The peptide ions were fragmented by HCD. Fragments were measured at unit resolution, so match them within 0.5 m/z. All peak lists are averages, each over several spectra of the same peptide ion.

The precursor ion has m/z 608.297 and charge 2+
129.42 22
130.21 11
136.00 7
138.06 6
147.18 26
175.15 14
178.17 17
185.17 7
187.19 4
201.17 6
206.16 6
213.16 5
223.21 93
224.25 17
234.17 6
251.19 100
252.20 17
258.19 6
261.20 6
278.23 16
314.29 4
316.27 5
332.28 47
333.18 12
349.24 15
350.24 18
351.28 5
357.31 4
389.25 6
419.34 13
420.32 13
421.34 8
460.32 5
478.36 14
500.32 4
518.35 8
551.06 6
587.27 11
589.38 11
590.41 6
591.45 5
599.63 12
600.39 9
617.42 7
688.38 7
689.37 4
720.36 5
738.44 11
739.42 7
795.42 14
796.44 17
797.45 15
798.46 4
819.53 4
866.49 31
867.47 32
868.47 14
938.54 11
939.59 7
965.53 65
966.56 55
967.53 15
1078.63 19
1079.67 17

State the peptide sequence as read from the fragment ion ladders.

For precursor m/z 608.297 and charge 2+: neutral mass 1214.579 Da.

y fragments, read from the C-terminus, starting with one water and one proton (19.018):
y1 147.18: +128.16 = K/Q
y2 278.23: +131.05 = M
y3 349.24: +71.01 = A
y 795.42: +446.18 = a stretch that the mass alone does not identify
y 866.49: +71.07 = A
y 965.53: +99.04 = V
y 1078.63: +113.10 = L/I
Spacing between the final y ion and MH+: 136.96 = H

Reading the b ions from the N-terminus, with a proton (1.007) as the start:
b2 251.19: +250.18 = perhaps C + F, or C + M(+15.99), or H + L/I, or S + Y (order unknown)
b3 350.24: +99.05 = V
b4 421.34: +71.10 = A
b 867.47: +446.13 = a stretch that the mass alone does not identify
b 938.54: +71.07 = A
Subtracting water and the last b ion from MH+: 259.04 = perhaps C + R, or K/Q + M (order unknown)

Partial sequence: HLVA[446.13]AM(K/Q). L stands for leucine or isoleucine, which have the same mass.

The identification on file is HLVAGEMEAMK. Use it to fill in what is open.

Gap 446.13 -> GEME (446.147)
Total: 1214.579 Da calculated, 1214.579 Da from the precursor.

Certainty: very high
Peak assignments: 147.18 (y1); 223.21 (a2); 234.17 (b2-NH3); 251.19 (b2); 261.20 (y2-NH3); 278.23 (y2); 332.28 (b3-H2O); 349.24 (y3); 350.24 (b3); 351.28 (b3 isotope); 389.25 (y7-H2O++); 421.34 (b4); 478.36 (b5 or y4); 589.38 (b6-H2O); 599.63 (prec-H2O++); 738.44 (b7 or y6); 795.42 (y7); 866.49 (y8); 867.47 (b8); 868.47 (b8 isotope); 938.54 (b9); 939.59 (b9 isotope); 965.53 (y9); 1078.63 (y10)